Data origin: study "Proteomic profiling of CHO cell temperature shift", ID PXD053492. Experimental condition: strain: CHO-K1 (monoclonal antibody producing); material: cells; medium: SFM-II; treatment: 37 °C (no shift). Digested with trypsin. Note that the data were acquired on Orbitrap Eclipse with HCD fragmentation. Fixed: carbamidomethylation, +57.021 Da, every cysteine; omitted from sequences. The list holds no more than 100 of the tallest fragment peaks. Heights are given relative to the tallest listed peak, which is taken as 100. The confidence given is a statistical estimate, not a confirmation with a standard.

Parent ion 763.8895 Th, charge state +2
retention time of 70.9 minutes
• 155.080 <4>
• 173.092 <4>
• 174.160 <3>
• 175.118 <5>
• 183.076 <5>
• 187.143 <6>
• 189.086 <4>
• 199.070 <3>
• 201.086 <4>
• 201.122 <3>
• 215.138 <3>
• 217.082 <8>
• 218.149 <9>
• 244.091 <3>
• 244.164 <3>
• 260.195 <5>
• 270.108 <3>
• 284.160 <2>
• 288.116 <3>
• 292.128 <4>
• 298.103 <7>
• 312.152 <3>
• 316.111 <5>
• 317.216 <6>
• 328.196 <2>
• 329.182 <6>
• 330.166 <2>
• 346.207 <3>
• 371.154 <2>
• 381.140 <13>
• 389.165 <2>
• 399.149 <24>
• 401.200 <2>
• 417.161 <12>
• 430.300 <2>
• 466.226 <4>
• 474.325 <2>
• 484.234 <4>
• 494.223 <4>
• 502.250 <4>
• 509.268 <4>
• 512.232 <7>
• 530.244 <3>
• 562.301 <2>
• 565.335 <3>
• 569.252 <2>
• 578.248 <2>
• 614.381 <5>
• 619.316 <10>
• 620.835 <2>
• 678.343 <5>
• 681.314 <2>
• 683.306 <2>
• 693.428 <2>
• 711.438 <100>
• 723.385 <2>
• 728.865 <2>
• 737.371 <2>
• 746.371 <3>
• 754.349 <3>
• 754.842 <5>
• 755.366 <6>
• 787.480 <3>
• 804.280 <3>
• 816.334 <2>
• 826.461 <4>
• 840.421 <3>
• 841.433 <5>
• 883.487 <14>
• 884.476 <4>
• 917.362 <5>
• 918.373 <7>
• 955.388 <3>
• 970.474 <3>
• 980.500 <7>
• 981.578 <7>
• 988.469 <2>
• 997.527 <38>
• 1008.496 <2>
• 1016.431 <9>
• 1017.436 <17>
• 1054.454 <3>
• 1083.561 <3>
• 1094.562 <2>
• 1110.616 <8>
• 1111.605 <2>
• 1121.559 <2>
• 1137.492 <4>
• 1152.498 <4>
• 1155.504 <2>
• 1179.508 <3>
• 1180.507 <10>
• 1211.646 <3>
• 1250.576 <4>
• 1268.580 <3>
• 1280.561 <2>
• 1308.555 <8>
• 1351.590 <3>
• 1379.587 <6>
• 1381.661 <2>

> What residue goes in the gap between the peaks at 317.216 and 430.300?
gap=113.084; residue=leucine or isoleucine (L/I); residue mass=113.084

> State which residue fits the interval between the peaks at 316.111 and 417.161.
The two peaks differ by 101.050; this matches threonine (T), residue mass 101.048.

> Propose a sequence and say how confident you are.
1. EADTINGDPPSLGIK	0.99

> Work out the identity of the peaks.
260.195 -> y2; 317.216 -> y3; 430.300 -> y4; 614.381 -> y6; 711.438 -> y7; 826.461 -> y8; 883.487 -> y9; 997.527 -> y10; 1110.616 -> y11; 1211.646 -> y12; 201.086 -> b2; 316.111 -> b3; 417.161 -> b4; 530.244 -> b5; 816.334 -> b8; 693.428 -> y7-H2O; 980.500 -> y10-NH3; 183.076 -> b2-H2O; 298.103 -> b3-H2O; 399.149 -> b4-H2O; 512.232 -> b5-H2O; 683.306 -> b7-H2O; 173.092 -> a2; 288.116 -> a3; 389.165 -> a4; 502.250 -> a5; 755.366 -> prec-NH3++; 187.143 -> internal-TI-CO; 189.086 -> internal-DT-CO; 199.070 -> internal-DT-H2O; 201.122 -> internal-SL; 215.138 -> internal-TI; 217.082 -> internal-DT; 270.108 -> internal-GDP; 312.152 -> internal-DTI-H2O; 329.182 -> internal-TIN; 330.166 -> internal-DTI; 401.200 -> internal-ADTI; 565.335 -> internal-PPSLGI
Further peaks fit a co-eluting peptide: ATDCVGHDVVTLLK (2+, m/z 764.39): 474.325 -> y4; 955.388 -> b9; 1054.454 -> b10; 1155.504 -> b11; 1268.580 -> b12